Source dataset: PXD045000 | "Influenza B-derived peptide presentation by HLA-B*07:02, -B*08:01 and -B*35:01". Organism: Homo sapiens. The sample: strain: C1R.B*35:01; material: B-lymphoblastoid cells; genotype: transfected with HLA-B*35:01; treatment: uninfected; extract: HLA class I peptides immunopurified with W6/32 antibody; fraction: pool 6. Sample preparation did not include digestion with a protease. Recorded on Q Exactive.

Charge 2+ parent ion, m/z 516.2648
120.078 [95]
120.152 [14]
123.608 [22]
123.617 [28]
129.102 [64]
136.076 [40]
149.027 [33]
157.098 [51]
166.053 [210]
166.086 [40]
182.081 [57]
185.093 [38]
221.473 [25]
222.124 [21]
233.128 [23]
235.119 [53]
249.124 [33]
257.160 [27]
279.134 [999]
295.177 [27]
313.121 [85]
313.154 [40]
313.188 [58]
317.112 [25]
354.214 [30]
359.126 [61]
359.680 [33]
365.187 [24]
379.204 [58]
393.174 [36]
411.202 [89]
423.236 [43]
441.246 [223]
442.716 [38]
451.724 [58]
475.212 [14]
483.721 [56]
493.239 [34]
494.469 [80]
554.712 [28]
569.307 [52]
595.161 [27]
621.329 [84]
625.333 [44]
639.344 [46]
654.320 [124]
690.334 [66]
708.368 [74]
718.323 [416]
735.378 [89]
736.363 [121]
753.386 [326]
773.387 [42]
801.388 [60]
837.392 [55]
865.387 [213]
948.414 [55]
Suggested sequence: SPKQPTNPY (prob. 99%)
Formula: C46H70N12O15
Error: +6.5 ppm
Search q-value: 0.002
Taxon: Homo sapiens
Order not fixed by the main ion series: S1-P2, P5-T6
Annotated peaks:
120.078 [95] (?)
120.152 [14] (?)
123.608 [22] (?)
123.617 [28] (?)
129.102 [64] (?)
136.076 [40] (imm Y)
149.027 [33] (?)
157.098 [51] (a2)
166.053 [210] (?)
166.086 [40] (?)
182.081 [57] (y1)
185.093 [38] (b2)
221.473 [25] (?)
222.124 [21] (?)
233.128 [23] (?)
235.119 [53] (?)
249.124 [33] (?)
257.160 [27] (int(KQ))
279.134 [999] (y2)
295.177 [27] (b3-H2O)
313.121 [85] (?)
313.154 [40] (?)
313.188 [58] (b3)
317.112 [25] (?)
354.214 [30] (int(PKQ))
359.126 [61] (?)
359.680 [33] (?)
365.187 [24] (?)
379.204 [58] (?)
393.174 [36] (y3)
411.202 [89] (?)
423.236 [43] (b4-H2O)
441.246 [223] (b4)
442.716 [38] (?)
451.724 [58] (?)
475.212 [14] (?)
483.721 [56] (?)
493.239 [34] (?)
494.469 [80] (?)
554.712 [28] (?)
569.307 [52] (?)
595.161 [27] (?)
621.329 [84] (b6-H2O)
625.333 [44] (?)
639.344 [46] (b6)
654.320 [124] (?)
690.334 [66] (?)
708.368 [74] (?)
718.323 [416] (?)
735.378 [89] (b7-H2O)
736.363 [121] (b7-NH3)
753.386 [326] (b7)
773.387 [42] (?)
801.388 [60] (?)
837.392 [55] (?)
865.387 [213] (?)
948.414 [55] (?)